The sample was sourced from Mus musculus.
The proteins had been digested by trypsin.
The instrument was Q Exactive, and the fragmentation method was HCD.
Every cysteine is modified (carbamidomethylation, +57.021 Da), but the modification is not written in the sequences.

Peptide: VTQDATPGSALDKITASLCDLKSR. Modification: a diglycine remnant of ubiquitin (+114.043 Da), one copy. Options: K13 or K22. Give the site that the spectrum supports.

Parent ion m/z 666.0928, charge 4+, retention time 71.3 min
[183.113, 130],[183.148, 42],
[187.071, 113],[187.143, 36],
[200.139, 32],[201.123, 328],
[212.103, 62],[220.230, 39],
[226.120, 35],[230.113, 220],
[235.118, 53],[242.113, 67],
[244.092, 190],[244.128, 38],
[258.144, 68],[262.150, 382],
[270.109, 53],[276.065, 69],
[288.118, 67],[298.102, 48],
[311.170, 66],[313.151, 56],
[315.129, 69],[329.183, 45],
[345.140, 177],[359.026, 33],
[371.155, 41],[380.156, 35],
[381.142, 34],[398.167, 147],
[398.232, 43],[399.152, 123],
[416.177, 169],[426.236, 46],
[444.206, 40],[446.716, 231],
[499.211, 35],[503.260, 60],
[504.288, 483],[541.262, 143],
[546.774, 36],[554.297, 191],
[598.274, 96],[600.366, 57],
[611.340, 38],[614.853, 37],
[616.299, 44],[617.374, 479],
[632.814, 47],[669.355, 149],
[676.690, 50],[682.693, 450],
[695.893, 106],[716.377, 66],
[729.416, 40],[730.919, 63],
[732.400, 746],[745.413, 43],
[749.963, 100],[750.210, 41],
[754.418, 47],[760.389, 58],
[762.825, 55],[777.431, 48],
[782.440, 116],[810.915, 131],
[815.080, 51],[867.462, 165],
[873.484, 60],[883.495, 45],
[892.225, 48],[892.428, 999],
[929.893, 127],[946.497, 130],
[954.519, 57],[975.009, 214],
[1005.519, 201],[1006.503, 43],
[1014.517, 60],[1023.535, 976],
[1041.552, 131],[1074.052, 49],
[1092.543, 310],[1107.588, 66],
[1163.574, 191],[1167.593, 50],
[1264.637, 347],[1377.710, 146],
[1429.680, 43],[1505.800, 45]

Compatible with y3 at 504.288, y5 at 732.400 and y6 at 892.428: K22. Not compatible: K13. The site is K22, that is, VTQDATPGSALDKITASLCDLK[GG]SR.

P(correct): 0.99
Matched peaks: 262.15: y2 +SR | 504.29: y3 +K[GG] | 617.37: y4 +L | 732.40: y5 +D | 892.43: y6 +C | 446.72: y6(2+) | 1005.52: y7 +L | 503.26: y7(2+) | 1092.54: y8 +S | 546.77: y8(2+) | 1163.57: y9 +A | 1264.64: y10 +T | 632.81: y10(2+) | 1377.71: y11 +I | 1505.80: y12 +K | 810.92: y13(2+) +D | 867.46: y14(2+) +L | 946.50: y16(2+) +SA | 975.01: y17(2+) +G | 1023.54: y18(2+) +P | 682.69: y18(3+) | 1074.05: y19(2+) +T | 716.38: y19(3+) | 201.12: b2 +VT | 329.18: b3 +Q | 444.21: b4 +D | 616.30: b6 +AT | 1014.52: y18-H2O(2+) | 183.11: b2-H2O | 311.17: b3-H2O | 598.27: b6-H2O | 187.07: int DA | 212.10: int TQ-H2O | 230.11: int TQ | 242.11: int PGS | 244.09: int QD | 244.13: int DK | 270.11: int DAT-H2O | 276.07: int CD | 288.12: int DAT | 313.15: int PGSA | 315.13: int QDA | 345.14: int TQD | 416.18: int TQDA | 426.24: int PGSAL | 541.26: int PGSALD